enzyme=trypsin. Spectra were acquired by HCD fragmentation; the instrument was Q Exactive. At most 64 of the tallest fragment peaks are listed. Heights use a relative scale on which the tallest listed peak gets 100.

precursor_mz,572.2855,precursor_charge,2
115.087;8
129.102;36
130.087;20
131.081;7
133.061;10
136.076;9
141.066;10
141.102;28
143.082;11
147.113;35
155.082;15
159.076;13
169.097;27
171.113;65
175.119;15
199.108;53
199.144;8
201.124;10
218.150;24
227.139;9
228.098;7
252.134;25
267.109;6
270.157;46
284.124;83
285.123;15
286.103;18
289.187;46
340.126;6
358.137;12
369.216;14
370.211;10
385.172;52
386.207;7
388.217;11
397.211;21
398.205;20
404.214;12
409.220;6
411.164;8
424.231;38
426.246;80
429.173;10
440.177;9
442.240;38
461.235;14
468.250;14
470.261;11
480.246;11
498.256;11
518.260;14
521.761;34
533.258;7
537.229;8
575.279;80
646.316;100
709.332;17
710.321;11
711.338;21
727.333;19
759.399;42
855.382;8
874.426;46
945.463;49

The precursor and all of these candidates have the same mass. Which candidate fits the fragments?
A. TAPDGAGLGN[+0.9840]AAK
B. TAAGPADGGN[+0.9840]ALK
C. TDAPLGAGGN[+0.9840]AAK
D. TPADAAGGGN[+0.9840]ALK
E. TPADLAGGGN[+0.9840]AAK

Select E (TPADLAGGGN[+0.9840]AAK). Matching b and y ions: 10 for A, 3 for B, 12 for C, 7 for D and 16 for E.

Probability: 0.99
What each peak is: 646.316 y8+ | 284.124 int. PAD | 575.279 y7+ | 171.113 a2+ | 199.108 b2+ | 385.172 b4+ | 945.463 y11+ | 289.187 y3+ | 874.426 y10+ | 759.399 y9+ | 129.102 y1-H2O+ | 147.113 y1+ | 521.761 y12++ | 141.102 int. PA-CO | 169.097 int. PA | 252.134 b3-H2O+ | 218.150 y2+ | 397.211 int. PADL | 130.087 y1-NH3+ | 461.235 y5+ | 518.260 y6+ | 404.214 y4+ | 143.082 int. AA | 498.256 b5+ | 470.261 a5+ | 480.246 b5-H2O+ | 201.124 y2-NH3+ | 855.382 b10+ | 115.087 int. AA-CO